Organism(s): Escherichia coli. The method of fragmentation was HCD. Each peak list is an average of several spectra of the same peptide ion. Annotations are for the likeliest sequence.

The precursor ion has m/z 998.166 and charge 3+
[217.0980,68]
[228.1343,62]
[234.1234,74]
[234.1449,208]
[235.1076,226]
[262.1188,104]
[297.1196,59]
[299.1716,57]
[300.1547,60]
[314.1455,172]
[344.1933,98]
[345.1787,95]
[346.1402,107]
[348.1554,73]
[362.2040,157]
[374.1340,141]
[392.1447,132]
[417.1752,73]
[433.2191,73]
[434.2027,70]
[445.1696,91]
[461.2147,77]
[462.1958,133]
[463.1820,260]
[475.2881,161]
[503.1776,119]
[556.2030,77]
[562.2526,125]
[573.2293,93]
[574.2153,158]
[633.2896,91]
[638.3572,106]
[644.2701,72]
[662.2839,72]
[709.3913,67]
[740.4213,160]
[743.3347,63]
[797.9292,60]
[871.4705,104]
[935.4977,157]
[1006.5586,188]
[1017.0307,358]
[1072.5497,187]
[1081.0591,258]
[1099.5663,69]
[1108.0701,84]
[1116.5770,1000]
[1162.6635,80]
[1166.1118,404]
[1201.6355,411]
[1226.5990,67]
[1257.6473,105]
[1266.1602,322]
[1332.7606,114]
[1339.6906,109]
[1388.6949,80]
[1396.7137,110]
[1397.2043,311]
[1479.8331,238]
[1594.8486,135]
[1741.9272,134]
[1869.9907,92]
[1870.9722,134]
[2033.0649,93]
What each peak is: y2 +SK 234.1449 | y3 +Q 362.2040 | y4 +L 475.2881 | y5 +Y 638.3572 | y6 +A 709.3913 | y9 +PSL 1006.5586 | y10 +R 1162.6635 | y12 +GL 1332.7606 | y13 +F 1479.8331 | y13²⁺ 740.4213 | y14 +D 1594.8486 | y14²⁺ 797.9292 | y15 +F 1741.9272 | y15²⁺ 871.4705 | y16 +Q 1869.9907 | y16²⁺ 935.4977 | y17 +Y 2033.0649 | y17²⁺ 1017.0307 | y18²⁺ +Q 1081.0591 | y19²⁺ +A 1116.5770 | y20²⁺ +V 1166.1118 | y21²⁺ +A 1201.6355 | y22²⁺ +E 1266.1602 | y23²⁺ +F 1339.6906 | y24²⁺ +N(+0.98) 1397.2043 | b4 462.1958 | b6 +EA 662.2839 | y3-H2O 344.1933 | y3-NH3 345.1787 | y18-NH3²⁺ 1072.5497 | y19-NH3²⁺ 1108.0701 | y22-NH3²⁺ 1257.6473 | y24-NH3²⁺ 1388.6949 | b3-H2O 297.1196 | b4-NH3 445.1696 | b5-H2O 573.2293 | b5-NH3 574.2153 | b6-H2O 644.2701 | b7-H2O 743.3347 | a4 434.2027 | AY internal 235.1076 | VAQ internal 299.1716 | EAV internal 300.1547 | FEA internal 348.1554 | N(+0.98)FE-H2O internal 374.1340 | N(+0.98)FE internal 392.1447 | N(+0.98)FEA internal 463.1820 | y16 13C 1870.9722
Best hit: AQN(+0.98)FEAVAQYQFDFGLRPSLAYLQSK
ID confidence: almost certain, 98%
Modifications: deamidation on N3
Formula: C138H202N34O41
Calculated monoisotopic mass: 2991.4767 Da
Backbone bonds with an ion: 20 of 25
From protein: Outer membrane porin C (ompC, P06996)
Protein positions: 277-302
Species: Escherichia coli